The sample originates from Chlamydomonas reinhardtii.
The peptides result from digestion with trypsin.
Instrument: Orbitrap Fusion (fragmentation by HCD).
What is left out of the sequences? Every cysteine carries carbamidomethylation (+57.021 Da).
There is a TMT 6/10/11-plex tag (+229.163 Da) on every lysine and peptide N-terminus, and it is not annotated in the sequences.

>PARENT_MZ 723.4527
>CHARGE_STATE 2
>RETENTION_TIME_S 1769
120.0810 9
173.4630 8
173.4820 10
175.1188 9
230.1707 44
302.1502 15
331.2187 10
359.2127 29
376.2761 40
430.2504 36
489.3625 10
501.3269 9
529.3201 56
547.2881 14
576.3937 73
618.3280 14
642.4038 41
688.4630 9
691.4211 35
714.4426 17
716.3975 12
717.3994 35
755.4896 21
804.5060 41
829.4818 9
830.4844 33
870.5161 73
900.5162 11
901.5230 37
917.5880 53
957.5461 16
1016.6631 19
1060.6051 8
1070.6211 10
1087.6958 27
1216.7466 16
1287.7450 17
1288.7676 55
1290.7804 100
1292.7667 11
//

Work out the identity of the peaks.
y1: 376.2761
y2: 489.3625
y3: 576.3937
y4: 691.4211
y5: 804.5060
y6: 917.5880
y7: 1016.6631
y8: 1087.6958
b1: 359.2127
b2: 430.2504
b3: 529.3201
b4: 642.4038
b5: 755.4896
b6: 870.5161
b7: 957.5461
a1: 331.2187
a3: 501.3269
p-18^2: 714.4426
tag ion: 230.1707

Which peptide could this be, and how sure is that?
EAVLLN[Deamidated]SLK
Certainty: 99%